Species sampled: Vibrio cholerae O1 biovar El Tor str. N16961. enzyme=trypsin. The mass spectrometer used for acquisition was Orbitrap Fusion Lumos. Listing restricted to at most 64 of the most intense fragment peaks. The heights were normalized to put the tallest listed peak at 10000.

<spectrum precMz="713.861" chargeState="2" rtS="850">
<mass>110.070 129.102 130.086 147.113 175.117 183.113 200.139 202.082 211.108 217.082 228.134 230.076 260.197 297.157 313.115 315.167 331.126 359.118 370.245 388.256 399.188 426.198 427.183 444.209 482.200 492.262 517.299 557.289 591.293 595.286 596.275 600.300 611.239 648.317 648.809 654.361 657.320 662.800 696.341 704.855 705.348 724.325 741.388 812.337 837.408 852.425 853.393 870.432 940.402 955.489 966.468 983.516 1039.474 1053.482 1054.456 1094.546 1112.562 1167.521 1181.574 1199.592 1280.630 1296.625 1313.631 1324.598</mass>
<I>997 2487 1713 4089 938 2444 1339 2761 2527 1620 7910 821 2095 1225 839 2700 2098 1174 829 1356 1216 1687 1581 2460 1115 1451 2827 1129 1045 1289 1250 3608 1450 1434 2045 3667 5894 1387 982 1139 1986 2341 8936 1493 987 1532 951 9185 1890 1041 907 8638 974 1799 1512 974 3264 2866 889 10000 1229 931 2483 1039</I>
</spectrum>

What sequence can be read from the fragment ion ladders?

A precursor at m/z 713.861 with charge 2+ means a neutral mass of 1425.707 Da.

y series | from C-terminus | start H2O + H+ (19.018):
y1 147.113: +128.095 = K
y2 260.197: +113.084 = L/I
y3 388.256: +128.059 = Q
y4 517.299: +129.043 = E
y5 654.361: +137.062 = H
y6 741.388: +87.027 = S
y7 870.432: +129.044 = E
y8 983.516: +113.084 = L/I
y9 1112.562: +129.046 = E
y10 1199.592: +87.030 = S
y11 1313.631: +114.039 = N
Between the last y ion and the whole peptide (MH+): 113.08 = L/I

b-ion series, N-terminus onward, starting at 1.007 (a proton):
b2 228.134: +227.127 = a mass that would fit A + R, or L/I + N, or Q + V
b3 315.167: +87.033 = S
b4 444.209: +129.042 = E
b5 557.289: +113.080 = L/I
b 1039.474: +482.185 = a stretch that the mass alone does not identify
b 1167.521: +128.047 = Q
End of the b ladder to MH+ - H2O: 241.18 = a mass that would fit K + L/I

This spectrum was matched to INSELESHEQIK, which has a computed mass of 1425.710 Da. The ladders do not distinguish L from I.

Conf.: 0.99
Annotated peaks: 110.070 [imm. H], 129.102 [y1-H2O], 130.086 [y1-NH3], 147.113 [y1], 200.139 [a2], 202.082 [internal NS], 211.108 [b2-NH3], 217.082 [internal SE], 228.134 [b2], 260.197 [y2], 297.157 [b3-H2O], 313.115 [internal NSE-H2O], 315.167 [b3], 331.126 [internal NSE], 370.245 [y3-H2O], 388.256 [y3], 426.198 [b4-H2O], 427.183 [b4-NH3], 444.209 [b4], 482.200 [internal SHEQ], 492.262 [y8++], 517.299 [y4], 557.289 [b5], 591.293 [y10-H2O++], 600.300 [y10++], 648.317 [y11-H2O++], 648.809 [y11-NH3++], 654.361 [y5], 657.320 [y11++], 704.855 [p-H2O++], 705.348 [p-NH3++], 741.388 [y6], 852.425 [y7-H2O], 870.432 [y7], 983.516 [y8], 1039.474 [b9], 1094.546 [y9-H2O], 1112.562 [y9], 1167.521 [b10], 1181.574 [y10-H2O], 1199.592 [y10], 1313.631 [y11]